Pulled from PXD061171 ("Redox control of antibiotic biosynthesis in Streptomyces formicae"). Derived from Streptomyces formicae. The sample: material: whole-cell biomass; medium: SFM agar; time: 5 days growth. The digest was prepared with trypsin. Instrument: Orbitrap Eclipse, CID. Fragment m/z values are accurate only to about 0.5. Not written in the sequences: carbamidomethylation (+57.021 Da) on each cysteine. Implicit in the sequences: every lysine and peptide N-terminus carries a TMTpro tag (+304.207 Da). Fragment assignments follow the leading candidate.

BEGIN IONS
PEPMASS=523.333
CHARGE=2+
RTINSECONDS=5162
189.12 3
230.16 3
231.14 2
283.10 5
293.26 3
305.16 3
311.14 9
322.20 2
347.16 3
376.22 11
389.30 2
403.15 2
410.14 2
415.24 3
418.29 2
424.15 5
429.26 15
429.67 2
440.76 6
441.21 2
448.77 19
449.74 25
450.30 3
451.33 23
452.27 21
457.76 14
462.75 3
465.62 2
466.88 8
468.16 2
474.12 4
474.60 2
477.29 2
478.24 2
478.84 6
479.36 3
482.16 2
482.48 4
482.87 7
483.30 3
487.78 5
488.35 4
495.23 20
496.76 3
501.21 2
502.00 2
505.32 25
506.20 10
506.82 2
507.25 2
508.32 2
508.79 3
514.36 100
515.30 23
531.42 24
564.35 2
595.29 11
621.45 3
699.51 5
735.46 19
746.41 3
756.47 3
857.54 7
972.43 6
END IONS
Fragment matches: 514.36: parent-H2O^2, 531.42: b2, 857.54: b6, 699.51: b4, 189.12: y2, 756.47: b5, 347.16: y4
ID: LIPAGTGL (confidence 0.95)
Chemical formula: C42[13C]7H85N9[15N]2O13; Explained intensity: 27%; Cleavages seen: 4 of 7; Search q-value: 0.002; Taxon: Streptomyces formicae